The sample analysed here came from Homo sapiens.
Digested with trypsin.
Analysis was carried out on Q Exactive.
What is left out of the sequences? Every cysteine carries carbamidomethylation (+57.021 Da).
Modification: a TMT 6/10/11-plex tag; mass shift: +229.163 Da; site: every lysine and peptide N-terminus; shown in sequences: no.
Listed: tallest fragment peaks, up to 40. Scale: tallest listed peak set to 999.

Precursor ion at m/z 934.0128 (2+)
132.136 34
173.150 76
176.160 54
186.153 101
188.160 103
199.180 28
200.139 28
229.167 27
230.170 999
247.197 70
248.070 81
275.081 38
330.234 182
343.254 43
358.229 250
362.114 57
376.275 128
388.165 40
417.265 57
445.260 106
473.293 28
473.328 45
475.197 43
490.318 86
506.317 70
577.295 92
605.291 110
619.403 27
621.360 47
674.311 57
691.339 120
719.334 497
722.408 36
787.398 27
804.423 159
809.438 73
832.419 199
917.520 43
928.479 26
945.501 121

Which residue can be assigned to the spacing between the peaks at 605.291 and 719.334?
The gap is 114.043, which matches asparagine (N), residue mass 114.043.

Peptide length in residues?
It has 12 residues.

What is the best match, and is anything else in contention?
QSCNILISTMNK
Estimated confidence: confident

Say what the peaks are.
230.170: intact tag | 248.070: int. SC | 275.081: int. CN | 330.234: a1 | 358.229: b1 | 362.114: int. SCN | 376.275: y1 | 388.165: int. CNI | 417.265: a2 | 445.260: b2 | 473.293: y2-NH3 | 475.197: int. SCNI | 490.318: y2 | 577.295: a3 | 605.291: b3 | 621.360: y3 | 691.339: a4 | 719.334: b4 | 722.408: y4 | 804.423: a5 | 809.438: y5 | 832.419: b5 | 928.479: b6-NH3 | 945.501: b6

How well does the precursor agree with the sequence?
Computed m/z 934.0127, giving +0.1 ppm error.